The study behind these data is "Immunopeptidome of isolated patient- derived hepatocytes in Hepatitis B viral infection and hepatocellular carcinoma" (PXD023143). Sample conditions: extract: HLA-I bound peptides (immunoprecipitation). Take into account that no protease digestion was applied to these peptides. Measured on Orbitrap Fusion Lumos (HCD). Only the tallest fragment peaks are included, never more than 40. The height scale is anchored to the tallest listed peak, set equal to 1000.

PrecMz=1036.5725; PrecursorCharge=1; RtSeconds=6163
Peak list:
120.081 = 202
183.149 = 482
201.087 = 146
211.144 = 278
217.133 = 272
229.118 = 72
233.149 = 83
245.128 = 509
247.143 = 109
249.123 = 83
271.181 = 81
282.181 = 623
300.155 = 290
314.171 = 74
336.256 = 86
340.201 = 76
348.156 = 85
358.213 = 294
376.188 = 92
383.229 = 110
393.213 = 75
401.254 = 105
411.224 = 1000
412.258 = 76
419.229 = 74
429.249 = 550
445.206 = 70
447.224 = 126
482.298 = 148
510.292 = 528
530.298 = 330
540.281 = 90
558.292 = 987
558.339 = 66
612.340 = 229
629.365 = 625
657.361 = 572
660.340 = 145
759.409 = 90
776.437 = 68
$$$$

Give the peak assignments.
411.224: internal-PIAE, 558.292: b5, 629.365: a6, 282.181: internal-PIA, 657.361: b6, 429.249: b4, 510.292: internal-PIAEV, 245.128: b2, 530.298: a5, 358.213: b3, 300.155: internal-AEV, 217.133: a2, 120.081: F immonium, 447.224: internal-AEVF, 401.254: a4, 376.188: internal-EVF, 540.281: b5-H2O, 233.149: y2, 314.171: internal-IAE

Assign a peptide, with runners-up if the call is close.
FPIAEVFTL, 99%

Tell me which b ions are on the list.
b2, b3, b4, b5 and b6.